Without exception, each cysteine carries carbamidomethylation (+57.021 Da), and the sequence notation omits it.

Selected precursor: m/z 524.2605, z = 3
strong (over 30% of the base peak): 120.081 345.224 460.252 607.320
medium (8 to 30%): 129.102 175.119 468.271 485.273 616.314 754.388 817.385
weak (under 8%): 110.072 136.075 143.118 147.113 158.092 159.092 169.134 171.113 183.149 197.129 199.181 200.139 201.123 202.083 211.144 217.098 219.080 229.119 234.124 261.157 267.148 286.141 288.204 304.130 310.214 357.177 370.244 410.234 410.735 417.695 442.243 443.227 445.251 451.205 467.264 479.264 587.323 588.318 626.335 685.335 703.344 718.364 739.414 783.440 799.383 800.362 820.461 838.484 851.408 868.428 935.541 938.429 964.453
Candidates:
#1 KAGLDMSNFFDGIR, near certain, 99%
Molecular formula: C69H107N19O21S; Precursor mass error: -0.8 ppm; Explained intensity: 75%; Bonds covered: 11 of 13; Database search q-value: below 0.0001; From protein: 3-hydroxyisobutyrate dehydrogenase (NEMVEDRAFT_v1g238019, A7RG59); Protein positions: 213-226; Measured neutral mass: 1569.760 Da
Ions assigned: {"b3-H2O++": 120.081, "GL-CO internal": 143.118, "y1-NH3": 158.092, "GL internal": 171.113, "y1": 175.119, "b2": 200.139, "LD-CO internal": 201.123, "SN internal": 202.083, "MS internal": 219.080, "LD internal": 229.119, "GLD internal": 286.141, "y2": 288.204, "y3": 345.224, "AGLD internal": 357.177, "b4": 370.244, "y4-H2O": 442.243, "y4-NH3": 443.227, "y4": 460.252, "b5-H2O": 467.264, "b5": 485.273, "a6": 588.318, "y5": 607.320, "b6": 616.314, "b7-H2O": 685.335, "b7": 703.344, "y6": 754.388, "b8-H2O": 799.383, "b8-NH3": 800.362, "b8": 817.385, "y7-NH3": 851.408, "y7": 868.428, "y8-NH3": 938.429, "b9": 964.453}

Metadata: The material is from Nematostella vectensis. The protease used was trypsin. Setup: Q Exactive, HCD.